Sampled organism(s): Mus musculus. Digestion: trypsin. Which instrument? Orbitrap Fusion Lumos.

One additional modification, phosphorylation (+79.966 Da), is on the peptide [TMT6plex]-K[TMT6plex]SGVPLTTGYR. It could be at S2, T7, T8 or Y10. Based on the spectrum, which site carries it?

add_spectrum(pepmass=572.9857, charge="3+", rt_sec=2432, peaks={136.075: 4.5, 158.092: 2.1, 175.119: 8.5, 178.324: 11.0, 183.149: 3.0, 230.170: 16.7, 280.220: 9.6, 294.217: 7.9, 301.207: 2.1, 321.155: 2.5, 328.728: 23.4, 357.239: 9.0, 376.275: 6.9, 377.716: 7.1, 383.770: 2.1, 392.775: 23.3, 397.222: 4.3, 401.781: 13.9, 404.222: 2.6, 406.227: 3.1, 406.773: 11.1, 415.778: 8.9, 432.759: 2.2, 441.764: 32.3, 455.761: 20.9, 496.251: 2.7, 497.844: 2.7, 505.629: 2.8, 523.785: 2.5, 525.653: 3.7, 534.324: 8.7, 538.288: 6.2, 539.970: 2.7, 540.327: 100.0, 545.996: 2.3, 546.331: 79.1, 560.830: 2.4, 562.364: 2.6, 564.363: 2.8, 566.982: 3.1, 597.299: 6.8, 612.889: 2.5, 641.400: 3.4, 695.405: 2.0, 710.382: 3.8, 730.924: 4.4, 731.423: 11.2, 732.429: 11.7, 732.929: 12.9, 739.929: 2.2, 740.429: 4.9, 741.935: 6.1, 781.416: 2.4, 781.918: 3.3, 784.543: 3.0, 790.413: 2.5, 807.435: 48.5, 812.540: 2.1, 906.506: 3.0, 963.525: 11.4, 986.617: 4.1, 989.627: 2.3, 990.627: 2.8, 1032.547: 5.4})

Localization to S2 is in line with b4^2 at 455.761, y7 at 807.435 and y9 at 963.525; localization to T7 is not. Supporting ion data: b4^2 at 455.761, y7 at 807.435 and y9 at 963.525. Fit: S2, not T8. Fits S2, not Y10: b4^2 at 455.761, y7 at 807.435 and y9 at 963.525. The site is S2, that is, [TMT6plex]-K[TMT6plex]S[Phospho]GVPLTTGYR.

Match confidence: 0.99
Fragment annotation:
| m/z | ion |
|---|---|
| 136.075 | Y immonium |
| 158.092 | y1-NH3 |
| 175.119 | y1 |
| 230.170 | whole tag |
| 294.217 | b1^2 |
| 321.155 | y2-NH3 |
| 328.728 | b2-H3PO4^2 |
| 357.239 | b3-H3PO4^2 |
| 377.716 | b2^2 |
| 397.222 | b3-H2O^2 |
| 404.222 | y7^2 |
| 406.227 | b3^2 |
| 406.773 | b4-H3PO4^2 |
| 455.761 | b4^2 |
| 496.251 | y4 |
| 540.327 | prec-H3PO4^3 |
| 560.830 | b6^2 |
| 562.364 | b7-H3PO4^2 |
| 566.982 | prec-H2O^3 |
| 597.299 | y5 |
| 612.889 | b8-H3PO4^2 |
| 641.400 | b9-H3PO4^2 |
| 710.382 | y6 |
| 790.413 | y7-NH3 |
| 807.435 | y7 |
| 812.540 | b4-H3PO4 |
| 906.506 | y8 |
| 963.525 | y9 |
| 1032.547 | y10-H3PO4 |